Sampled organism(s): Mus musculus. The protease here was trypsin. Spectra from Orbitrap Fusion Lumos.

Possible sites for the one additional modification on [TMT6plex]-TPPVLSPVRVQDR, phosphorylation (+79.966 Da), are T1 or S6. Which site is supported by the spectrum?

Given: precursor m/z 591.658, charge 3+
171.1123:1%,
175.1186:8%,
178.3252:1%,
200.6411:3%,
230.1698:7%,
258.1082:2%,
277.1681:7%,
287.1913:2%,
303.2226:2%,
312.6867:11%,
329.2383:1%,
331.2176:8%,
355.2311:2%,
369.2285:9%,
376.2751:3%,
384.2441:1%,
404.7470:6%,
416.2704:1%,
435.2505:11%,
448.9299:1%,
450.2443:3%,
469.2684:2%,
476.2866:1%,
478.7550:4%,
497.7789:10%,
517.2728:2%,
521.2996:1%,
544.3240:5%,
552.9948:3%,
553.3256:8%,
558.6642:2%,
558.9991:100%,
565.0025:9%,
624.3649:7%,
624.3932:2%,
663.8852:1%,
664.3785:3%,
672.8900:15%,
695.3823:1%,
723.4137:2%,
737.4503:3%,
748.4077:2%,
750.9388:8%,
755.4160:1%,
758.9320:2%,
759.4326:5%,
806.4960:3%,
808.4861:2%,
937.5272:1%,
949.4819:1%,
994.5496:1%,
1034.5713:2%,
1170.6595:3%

The signal assigned to b1 at 331.2176 and b4 at 624.3932 is compatible with S6 and not with T1. S6 bears the modification, and the peptide is [TMT6plex]-TPPVLS[Phospho]PVRVQDR.

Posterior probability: 0.99
Fragment matches: 175.1186 [y1] | 230.1698 [whole tag] | 303.2226 [a1] | 331.2176 [b1] | 435.2505 [y7++] | 517.2728 [y4] | 558.9991 [parent-H3PO4+++] | 624.3649 [y11-H3PO4++] | 624.3932 [b4] | 672.8900 [y12-H3PO4++] | 695.3823 [PVRVQD internal] | 750.9388 [b12-H3PO4++] | 755.4160 [y6-NH3] | 806.4960 [b6-H3PO4]